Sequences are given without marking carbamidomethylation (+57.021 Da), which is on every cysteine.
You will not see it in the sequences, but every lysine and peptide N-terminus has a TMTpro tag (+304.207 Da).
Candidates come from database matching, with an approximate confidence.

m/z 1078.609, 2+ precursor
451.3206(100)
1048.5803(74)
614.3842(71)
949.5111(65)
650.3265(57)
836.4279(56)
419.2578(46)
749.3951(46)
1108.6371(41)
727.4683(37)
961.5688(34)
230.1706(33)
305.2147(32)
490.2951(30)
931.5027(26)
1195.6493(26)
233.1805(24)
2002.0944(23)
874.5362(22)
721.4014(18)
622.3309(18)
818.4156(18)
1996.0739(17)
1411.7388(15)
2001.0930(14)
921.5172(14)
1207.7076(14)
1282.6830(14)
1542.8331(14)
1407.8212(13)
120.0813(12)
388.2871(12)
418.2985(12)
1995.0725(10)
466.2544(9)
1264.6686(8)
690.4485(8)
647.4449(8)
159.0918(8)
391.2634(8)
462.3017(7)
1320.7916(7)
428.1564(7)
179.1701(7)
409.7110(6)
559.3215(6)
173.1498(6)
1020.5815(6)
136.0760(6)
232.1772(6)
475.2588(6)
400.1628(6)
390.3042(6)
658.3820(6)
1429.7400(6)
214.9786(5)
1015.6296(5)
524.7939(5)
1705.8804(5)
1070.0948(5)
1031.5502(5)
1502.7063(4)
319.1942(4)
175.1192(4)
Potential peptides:
  NACVSLVFSFLYK - 0.99
PTMs: only the fixed ones | Bonds covered: 12 of 12 | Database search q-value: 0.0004 | Taxon: Homo sapiens | Residues the ladder does not order: none
Annotation: 120.0813: imm F, 136.0760: imm Y, 305.2147: cleaved tag, 391.2634: a1+, 419.2578: b1+, 451.3206: y1+, 462.3017: a2+, 490.2951: b2+, 614.3842: y2+, 622.3309: a3+, 650.3265: b3+, 721.4014: a4+, 727.4683: y3+, 749.3951: b4+, 818.4156: b5-H2O+, 836.4279: b5+, 874.5362: y4+, 921.5172: a6+, 931.5027: b6-H2O+, 949.5111: b6+, 961.5688: y5+, 1020.5815: a7+, 1031.5502: b7-NH3+, 1048.5803: b7+, 1070.0948: p-NH3++, 1108.6371: y6+, 1195.6493: b8+, 1207.7076: y7+, 1264.6686: b9-H2O+, 1282.6830: b9+, 1320.7916: y8+, 1407.8212: y9+, 1411.7388: b10-H2O+, 1429.7400: b10+, 1542.8331: b11+

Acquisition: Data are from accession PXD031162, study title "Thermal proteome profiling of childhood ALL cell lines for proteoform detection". The sample under study is from Homo sapiens. Experimental condition: material: cells; health: childhood B cell precursor acute lymphoblastic leukemia; extract: soluble protein after heat treatment; fraction: 56. Protease used: trypsin. Recorded with HCD fragmentation (instrument: Q Exactive HF).